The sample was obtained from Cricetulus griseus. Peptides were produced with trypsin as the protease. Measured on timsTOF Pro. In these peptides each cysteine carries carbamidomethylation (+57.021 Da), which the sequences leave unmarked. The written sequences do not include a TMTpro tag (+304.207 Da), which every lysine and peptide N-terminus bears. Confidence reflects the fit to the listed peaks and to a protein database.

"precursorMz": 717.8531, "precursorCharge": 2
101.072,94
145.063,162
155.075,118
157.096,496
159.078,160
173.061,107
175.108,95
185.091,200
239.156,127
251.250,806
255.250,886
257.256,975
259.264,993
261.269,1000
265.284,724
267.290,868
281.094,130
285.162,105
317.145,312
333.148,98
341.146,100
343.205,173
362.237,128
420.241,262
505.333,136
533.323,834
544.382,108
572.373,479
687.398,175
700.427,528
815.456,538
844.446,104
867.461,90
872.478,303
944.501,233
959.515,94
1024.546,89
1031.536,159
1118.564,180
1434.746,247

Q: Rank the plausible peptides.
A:
* DIPGQESSPSN (confidence 0.99)

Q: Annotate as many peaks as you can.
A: 101.072 = Imm-Q; 317.145 = y3; 420.241 = b1; 505.333 = a2; 533.323 = b2; 687.398 = b4; 815.456 = b5; 944.501 = b6; 1031.536 = b7; 1118.564 = b8

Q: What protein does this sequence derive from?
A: Endonuclease/exonuclease/phosphatase family domain-containing protein 1 (Eepd1, G3HTJ3), residues 366 to 376.